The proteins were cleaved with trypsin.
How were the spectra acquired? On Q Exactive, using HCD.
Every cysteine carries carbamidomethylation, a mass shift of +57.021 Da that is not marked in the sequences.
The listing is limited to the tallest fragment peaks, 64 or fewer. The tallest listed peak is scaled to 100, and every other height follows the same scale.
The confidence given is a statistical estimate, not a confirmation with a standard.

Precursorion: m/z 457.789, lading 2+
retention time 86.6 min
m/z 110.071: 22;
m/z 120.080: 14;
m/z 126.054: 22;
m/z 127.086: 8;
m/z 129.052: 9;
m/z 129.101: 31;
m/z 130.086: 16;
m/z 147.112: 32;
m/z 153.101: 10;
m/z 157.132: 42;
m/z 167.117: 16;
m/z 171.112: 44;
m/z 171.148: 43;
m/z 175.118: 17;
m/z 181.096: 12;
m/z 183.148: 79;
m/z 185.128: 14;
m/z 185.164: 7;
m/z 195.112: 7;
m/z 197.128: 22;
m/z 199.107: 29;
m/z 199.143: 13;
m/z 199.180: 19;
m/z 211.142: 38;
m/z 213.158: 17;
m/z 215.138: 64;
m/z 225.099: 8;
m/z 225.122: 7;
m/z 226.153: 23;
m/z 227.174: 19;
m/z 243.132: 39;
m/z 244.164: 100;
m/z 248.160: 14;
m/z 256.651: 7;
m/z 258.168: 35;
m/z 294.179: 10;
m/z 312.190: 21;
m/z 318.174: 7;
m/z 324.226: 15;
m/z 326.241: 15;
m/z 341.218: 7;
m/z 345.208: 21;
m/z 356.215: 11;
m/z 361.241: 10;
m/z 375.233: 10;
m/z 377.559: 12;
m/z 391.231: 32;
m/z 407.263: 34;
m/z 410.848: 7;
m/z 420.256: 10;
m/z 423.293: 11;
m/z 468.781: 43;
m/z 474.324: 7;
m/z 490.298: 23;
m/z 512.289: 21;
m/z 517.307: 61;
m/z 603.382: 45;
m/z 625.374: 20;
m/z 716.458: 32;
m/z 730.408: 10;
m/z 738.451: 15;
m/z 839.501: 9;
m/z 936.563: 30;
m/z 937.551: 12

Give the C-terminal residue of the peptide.
Lysine, symbol K.

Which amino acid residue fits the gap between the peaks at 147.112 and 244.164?
Measured gap 97.052 versus residue mass 97.053: a match to proline (P).

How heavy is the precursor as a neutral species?
That works out to 913.563 Da: (m/z − 1.00728) × 2.

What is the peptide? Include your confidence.
TPIIVFPK [99%]

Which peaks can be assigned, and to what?
120.080 → imm F
129.101 → y_1-H2O
130.086 → y_1-NH3
147.112 → y_1
171.112 → a_2
181.096 → b_2-H2O
199.107 → b_2
226.153 → y_2-H2O
244.164 → y_2
294.179 → b_3-H2O
312.190 → b_3
324.226 → int(PII)
326.241 → int(IIV)
391.231 → y_3
407.263 → y_7++
423.293 → int(PIIV)
490.298 → y_4
603.382 → y_5
716.458 → y_6

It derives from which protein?
Membrane morphogenesis protein (DASC09_011270, A0AAV5QGQ3, Saccharomycopsis crataegensis), residues 1328 to 1335.

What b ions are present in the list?
b2 and b3.